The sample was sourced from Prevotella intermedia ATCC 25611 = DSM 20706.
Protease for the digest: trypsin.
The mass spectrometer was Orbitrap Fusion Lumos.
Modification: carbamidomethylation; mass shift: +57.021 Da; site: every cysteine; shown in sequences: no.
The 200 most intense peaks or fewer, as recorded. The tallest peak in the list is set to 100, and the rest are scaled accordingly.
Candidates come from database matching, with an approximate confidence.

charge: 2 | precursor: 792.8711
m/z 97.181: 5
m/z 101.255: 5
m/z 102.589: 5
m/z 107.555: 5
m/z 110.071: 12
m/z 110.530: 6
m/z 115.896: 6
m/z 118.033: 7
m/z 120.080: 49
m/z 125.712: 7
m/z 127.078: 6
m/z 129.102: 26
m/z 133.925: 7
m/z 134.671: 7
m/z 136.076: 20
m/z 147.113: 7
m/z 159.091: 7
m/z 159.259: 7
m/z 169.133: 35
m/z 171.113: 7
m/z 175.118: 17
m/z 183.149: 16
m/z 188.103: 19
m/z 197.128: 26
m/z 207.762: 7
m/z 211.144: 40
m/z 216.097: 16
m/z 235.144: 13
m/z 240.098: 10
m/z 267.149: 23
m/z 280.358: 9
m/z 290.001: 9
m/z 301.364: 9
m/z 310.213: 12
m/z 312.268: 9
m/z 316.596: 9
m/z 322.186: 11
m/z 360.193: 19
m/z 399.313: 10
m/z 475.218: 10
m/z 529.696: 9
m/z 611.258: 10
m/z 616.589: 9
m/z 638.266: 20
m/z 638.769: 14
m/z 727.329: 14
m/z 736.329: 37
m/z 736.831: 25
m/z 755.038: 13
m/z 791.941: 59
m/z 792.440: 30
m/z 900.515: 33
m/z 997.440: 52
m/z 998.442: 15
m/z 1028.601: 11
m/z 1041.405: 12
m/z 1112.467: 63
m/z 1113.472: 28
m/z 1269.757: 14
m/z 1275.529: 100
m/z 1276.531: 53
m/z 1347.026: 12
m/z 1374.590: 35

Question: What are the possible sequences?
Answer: IPVYN[Deamidated]GSLECEFR (0.99)

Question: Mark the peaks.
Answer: 175.12: y1, 322.19: y2, 611.26: y4, 997.44: y8, 1112.47: y9, 1275.53: y10, 638.27: y10++, 1374.59: y11, 736.33: y12++, 211.14: b2, 310.21: b3, 727.33: y12-H2O++, 183.15: a2, 169.13: internal-PV-CO, 197.13: internal-PV, 360.19: internal-PVY, 475.22: internal-PVYN[Deamidated], 120.08: F immonium, 136.08: Y immonium, 638.77: y10++ isotope, 736.83: y12++ isotope, 998.44: y8 isotope, 1113.47: y9 isotope, 1276.53: y10 isotope

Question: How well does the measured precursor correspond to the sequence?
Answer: m/z calculated: 792.8718. Resulting error: -0.8 ppm.